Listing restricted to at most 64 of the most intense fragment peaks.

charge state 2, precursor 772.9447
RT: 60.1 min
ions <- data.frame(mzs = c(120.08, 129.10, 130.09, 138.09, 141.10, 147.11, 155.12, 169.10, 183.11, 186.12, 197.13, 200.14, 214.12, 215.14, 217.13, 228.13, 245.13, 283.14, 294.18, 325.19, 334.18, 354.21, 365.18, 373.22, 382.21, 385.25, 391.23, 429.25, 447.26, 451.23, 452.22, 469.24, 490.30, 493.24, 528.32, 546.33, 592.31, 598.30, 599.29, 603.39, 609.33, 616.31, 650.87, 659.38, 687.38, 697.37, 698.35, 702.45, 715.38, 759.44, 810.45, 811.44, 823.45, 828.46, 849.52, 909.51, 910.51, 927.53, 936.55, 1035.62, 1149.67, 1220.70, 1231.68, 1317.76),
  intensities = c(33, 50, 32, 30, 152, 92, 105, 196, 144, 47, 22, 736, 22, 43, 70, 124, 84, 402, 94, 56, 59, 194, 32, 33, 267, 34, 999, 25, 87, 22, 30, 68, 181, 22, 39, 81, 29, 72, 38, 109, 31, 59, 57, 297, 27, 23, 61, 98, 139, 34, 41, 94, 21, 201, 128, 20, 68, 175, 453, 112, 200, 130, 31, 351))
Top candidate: NLPANVSFVLVPFK [near certain, 99%]
Monoisotopic mass: 1543.8762 Da; Precursor error: -0.9 ppm; Explained intensity: 77%; Source protein: CMP-N-acetylneuraminate-beta-galactosamide-alpha-2,3-sialyltransferase 2 (ST3GAL2, Q16842); Protein positions: 207-220; Protein's organism: Homo sapiens; Measured neutral mass: 1543.875 Da; Order not fixed by the main ion series: N1-L2
Fragment annotation: 120.08 -> imm. F; 129.10 -> y1-H2O+; 130.09 -> y1-NH3+; 141.10 -> int(PA-CO); 147.11 -> y1+; 169.10 -> int(PA); 186.12 -> int(NV-CO); 197.13 -> int(VP); 200.14 -> a2+; 214.12 -> int(NV); 217.13 -> int(PF-CO); 228.13 -> b2+; 245.13 -> int(PF); 283.14 -> int(PAN); 294.18 -> y2+; 325.19 -> b3+; 334.18 -> int(VSF); 373.22 -> y3-H2O+; 382.21 -> int(PANV); 391.23 -> y3+; 447.26 -> int(SFVL); 469.24 -> int(PANVS); 490.30 -> y4+; 493.24 -> b5-NH3+; 592.31 -> b6-NH3+; 603.39 -> y5+; 609.33 -> b6+; 616.31 -> int(PANVSF); 650.87 -> y12-NH3++; 659.38 -> y12++; 702.45 -> y6+; 849.52 -> y7+; 936.55 -> y8+; 1035.62 -> y9+; 1149.67 -> y10+; 1220.70 -> y11+; 1317.76 -> y12+

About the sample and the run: Species sampled: Homo sapiens. Enzyme: trypsin. Fragmentation by HCD.